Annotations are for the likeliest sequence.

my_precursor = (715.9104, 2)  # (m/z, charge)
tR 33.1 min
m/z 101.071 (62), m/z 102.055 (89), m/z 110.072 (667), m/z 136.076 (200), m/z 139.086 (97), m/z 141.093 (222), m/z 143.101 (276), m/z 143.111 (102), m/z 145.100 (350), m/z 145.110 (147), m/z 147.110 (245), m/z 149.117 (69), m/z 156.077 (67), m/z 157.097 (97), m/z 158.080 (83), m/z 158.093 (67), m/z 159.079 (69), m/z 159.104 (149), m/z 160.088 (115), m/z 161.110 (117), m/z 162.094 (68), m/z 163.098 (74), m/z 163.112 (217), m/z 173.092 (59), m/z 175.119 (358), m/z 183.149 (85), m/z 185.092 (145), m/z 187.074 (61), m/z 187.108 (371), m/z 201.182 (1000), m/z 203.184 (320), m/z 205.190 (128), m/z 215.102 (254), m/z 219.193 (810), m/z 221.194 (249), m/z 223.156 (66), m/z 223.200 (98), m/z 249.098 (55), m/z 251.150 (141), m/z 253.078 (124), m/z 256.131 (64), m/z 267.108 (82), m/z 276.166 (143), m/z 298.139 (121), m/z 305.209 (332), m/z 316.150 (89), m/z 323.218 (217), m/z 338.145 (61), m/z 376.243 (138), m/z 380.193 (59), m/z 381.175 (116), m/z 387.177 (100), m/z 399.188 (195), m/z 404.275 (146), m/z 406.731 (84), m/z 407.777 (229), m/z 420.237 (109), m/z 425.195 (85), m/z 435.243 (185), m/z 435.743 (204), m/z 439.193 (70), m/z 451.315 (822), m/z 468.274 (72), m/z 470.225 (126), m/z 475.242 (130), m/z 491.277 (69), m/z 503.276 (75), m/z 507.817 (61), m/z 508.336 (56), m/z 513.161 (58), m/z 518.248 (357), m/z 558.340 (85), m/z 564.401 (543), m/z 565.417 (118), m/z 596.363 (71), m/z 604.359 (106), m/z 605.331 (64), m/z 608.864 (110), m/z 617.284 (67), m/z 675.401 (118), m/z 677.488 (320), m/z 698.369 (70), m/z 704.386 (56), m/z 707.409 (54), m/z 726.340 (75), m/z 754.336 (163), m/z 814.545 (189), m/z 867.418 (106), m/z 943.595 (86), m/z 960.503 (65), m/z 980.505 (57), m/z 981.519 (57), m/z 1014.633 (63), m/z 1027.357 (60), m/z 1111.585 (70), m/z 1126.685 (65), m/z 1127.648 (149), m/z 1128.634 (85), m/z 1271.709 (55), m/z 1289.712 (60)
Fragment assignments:
- 102.055: imm(E)
- 110.072: imm(H)
- 187.108: a2
- 215.102: b2
- 298.139: b3-H2O
- 316.150: b3
- 338.145: AEH internal
- 380.193: EHL internal
- 399.188: b4-H2O
- 439.193: TAEH internal
- 451.315: y1
- 470.225: b5-H2O
- 507.817: y6^2+
- 558.340: y7^2+
- 564.401: y2
- 608.864: y8^2+
- 617.284: b6
- 677.488: y3
- 707.409: p-NH3^2+
- 726.340: a7
- 754.336: b7
- 814.545: y4
- 867.418: b8
- 943.595: y5
- 980.505: b9
- 1014.633: y6
Leading candidate: DVTTAEHLLK(+304.21) [firm, 99%]
PTMs: an iTRAQ 8-plex tag on K10
Elemental formula: C56[13C]7H107N16[15N]O20
Precursor error: -1.5 ppm
Bonds covered: 8 of 9
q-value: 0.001

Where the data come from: Species of origin: Penaeus vannamei. Experimental condition: material: hepatopancreas; treatment: white spot syndrome virus infection; time: 12 h post infection. Enzymatic digestion was performed using trypsin. The mass spectrometer used for acquisition was Q Exactive HF.